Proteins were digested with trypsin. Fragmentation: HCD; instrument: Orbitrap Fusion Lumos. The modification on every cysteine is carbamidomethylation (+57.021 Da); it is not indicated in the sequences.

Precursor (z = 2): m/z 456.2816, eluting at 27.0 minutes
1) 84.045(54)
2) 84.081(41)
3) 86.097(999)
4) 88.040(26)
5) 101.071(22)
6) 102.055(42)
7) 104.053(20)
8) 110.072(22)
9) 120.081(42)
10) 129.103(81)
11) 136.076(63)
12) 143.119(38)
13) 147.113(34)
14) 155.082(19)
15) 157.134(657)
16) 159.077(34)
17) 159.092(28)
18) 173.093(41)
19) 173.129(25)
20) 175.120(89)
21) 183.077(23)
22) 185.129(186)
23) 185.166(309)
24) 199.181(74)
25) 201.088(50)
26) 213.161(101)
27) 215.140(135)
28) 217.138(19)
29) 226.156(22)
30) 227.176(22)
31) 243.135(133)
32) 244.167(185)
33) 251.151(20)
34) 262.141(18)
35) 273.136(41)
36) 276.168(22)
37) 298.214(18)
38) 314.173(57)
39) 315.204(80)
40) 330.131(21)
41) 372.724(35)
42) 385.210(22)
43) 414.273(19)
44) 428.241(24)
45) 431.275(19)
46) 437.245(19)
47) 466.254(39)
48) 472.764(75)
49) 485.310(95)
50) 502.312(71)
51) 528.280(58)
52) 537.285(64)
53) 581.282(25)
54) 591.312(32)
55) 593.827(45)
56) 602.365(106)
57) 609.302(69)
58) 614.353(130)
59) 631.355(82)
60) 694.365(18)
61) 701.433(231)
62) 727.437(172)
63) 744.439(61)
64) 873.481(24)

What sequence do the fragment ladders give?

The precursor ion at m/z 456.2816 carries charge 2+, so its neutral mass is 910.549 Da.

The y series goes from the C-terminus, and its starting value is water plus a proton (19.018):
y1 147.113: +128.095 = K
y2 244.167: +97.054 = P
y3 315.204: +71.037 = A
y4 414.273: +99.069 = V
y5 485.310: +71.037 = A
y6 614.353: +129.043 = E
y7 727.437: +113.084 = L/I
The whole peptide (MH+) lies 184.12 above the last y ion, matching perhaps A + L/I (order unknown)

b series | from N-terminus | start H+ (1.007):
b2 185.129: +184.122 = perhaps A + L/I (order unknown)
b3 298.214: +113.085 = L/I

From these steps alone: (184.122 Da)LEAVAPK. L stands for leucine or isoleucine, which have the same mass.

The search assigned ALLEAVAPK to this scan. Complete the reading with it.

AL accounts for the 184.122 gap (calc. 184.121).
The peptide's calculated mass is 910.549 Da.

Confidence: 99%
Assignments: 147.11 (y1) | 244.17 (y2) | 315.20 (y3) | 414.27 (y4) | 485.31 (y5) | 614.35 (y6) | 727.44 (y7) | 185.13 (b2) | 298.21 (b3) | 129.10 (y1-H2O) | 226.16 (y2-H2O) | 157.13 (a2) | 173.09 (internal EA-CO) | 183.08 (internal EA-H2O) | 199.18 (internal LL-CO) | 201.09 (internal EA) | 215.14 (internal LE-CO) | 227.18 (internal LL) | 243.14 (internal LE) | 314.17 (internal LEA) | 84.05 (imm(E-H2O)) | 84.08 (imm(K-NH3)) | 86.10 (imm(L/I)) | 102.06 (imm(E))